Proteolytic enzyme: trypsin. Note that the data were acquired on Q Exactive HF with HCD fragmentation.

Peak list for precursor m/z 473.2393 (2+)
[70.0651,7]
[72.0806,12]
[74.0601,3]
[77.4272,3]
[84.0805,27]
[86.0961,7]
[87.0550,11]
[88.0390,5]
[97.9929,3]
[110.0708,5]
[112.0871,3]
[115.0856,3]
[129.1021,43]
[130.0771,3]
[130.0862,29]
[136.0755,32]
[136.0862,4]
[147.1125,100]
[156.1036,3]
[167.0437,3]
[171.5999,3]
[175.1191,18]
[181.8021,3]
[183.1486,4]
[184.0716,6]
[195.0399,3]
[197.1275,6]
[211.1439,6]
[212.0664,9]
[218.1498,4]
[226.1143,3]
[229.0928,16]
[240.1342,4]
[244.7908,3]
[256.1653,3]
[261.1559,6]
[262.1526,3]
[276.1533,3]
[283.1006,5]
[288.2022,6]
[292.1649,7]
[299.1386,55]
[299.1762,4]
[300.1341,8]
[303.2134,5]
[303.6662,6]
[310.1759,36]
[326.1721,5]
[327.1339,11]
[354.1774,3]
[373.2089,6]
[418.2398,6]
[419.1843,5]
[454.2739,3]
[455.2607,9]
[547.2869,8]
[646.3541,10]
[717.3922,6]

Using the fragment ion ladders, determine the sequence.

Charge 2+ and m/z 473.2393 put the neutral mass of the precursor at 944.464 Da.

y-ion series, C-terminus onward, starting at 19.018 (water plus a proton):
y1 147.1125: +128.0947 = K
y2 303.2134: +156.1009 = R
y3 418.2398: +115.0264 = D
y4 547.2869: +129.0471 = E
y5 646.3541: +99.0672 = V
y6 717.3922: +71.0381 = A
Going from the last y ion to the whole peptide (MH+): 228.08 = a mass that would fit M + P, or N + N

The b series is read from the N-terminus and starts from a proton (1.007):
b2 229.0928: +228.0855 = a mass that would fit M + P, or N + N
b3 300.1341: +71.0413 = A

These singly charged ions give only part of the sequence: <gap 228.0855>AVEDRK.

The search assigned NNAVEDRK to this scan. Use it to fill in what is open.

NN weighs 228.086, for the gap of 228.0855.
Whole peptide: calculated 944.468 Da, measured 944.464.

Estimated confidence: high
Fragment ions: 72.0806: V immonium, 84.0805: K-NH3 immonium, 87.0550: a1, 88.0390: D immonium, 112.0871: R-NH3 immonium, 129.1021: y1-H2O, 130.0862: y1-NH3, 147.1125: y1, 212.0664: b2-NH3, 229.0928: b2, 283.1006: b3-NH3, 300.1341: b3, 303.2134: y2, 418.2398: y3, 547.2869: y4, 646.3541: y5, 717.3922: y6